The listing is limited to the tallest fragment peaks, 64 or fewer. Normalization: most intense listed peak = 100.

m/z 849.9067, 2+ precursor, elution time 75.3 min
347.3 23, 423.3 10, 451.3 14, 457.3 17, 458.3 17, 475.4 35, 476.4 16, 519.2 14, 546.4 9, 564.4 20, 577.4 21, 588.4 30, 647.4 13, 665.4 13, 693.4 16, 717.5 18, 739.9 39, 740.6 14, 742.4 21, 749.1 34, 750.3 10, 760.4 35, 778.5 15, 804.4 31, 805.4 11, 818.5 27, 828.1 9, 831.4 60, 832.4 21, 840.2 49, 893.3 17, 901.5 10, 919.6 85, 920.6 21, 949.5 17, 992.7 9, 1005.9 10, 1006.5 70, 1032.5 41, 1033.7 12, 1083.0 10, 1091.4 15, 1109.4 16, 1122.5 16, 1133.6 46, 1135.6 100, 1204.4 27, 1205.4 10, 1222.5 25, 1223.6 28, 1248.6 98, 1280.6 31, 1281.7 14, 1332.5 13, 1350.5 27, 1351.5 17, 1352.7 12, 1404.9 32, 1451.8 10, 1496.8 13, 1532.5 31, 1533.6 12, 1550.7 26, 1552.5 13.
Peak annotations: y10+ = 1135.6, y11+ = 1248.6, y9+ = 1006.5, y8++ = 475.4, y13+ = 1404.9, b11+ = 1223.6, y7+ = 818.5, y3+ = 347.3, y5+ = 577.4, b5+ = 564.4, y8+ = 949.5, b6+ = 693.4, b10+ = 1122.5, b4+ = 451.3, a6+ = 665.4, a4+ = 423.3, b5-H2O+ = 546.4
Proposed peptide: YMGVIEGMQITEAEK
Assignment confidence: almost certain, 99%
Mods: none
Elemental formula: C73H119N17O25S2
Theoretical neutral mass: 1697.8004 Da
Precursor error: -0.9 ppm
Intensity explained: 34%
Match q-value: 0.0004
Source protein: Broad-specificity phosphatase YOR283W (YOR283W, Q12040)
Observed mass: 1697.799 Da

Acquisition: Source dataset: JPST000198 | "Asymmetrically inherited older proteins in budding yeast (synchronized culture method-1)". Sample source (organism): Saccharomyces cerevisiae. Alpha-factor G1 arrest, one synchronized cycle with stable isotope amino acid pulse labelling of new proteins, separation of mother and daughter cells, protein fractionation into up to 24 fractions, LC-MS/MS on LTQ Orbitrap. Experimental condition: material: mother cells; treatment: alpha-factor synchronization; time: one cell cycle after G1 release; fraction: fraction 3. Cleaved with trypsin. Which instrument? LTQ Orbitrap. Fragment tolerance: 0.5 m/z.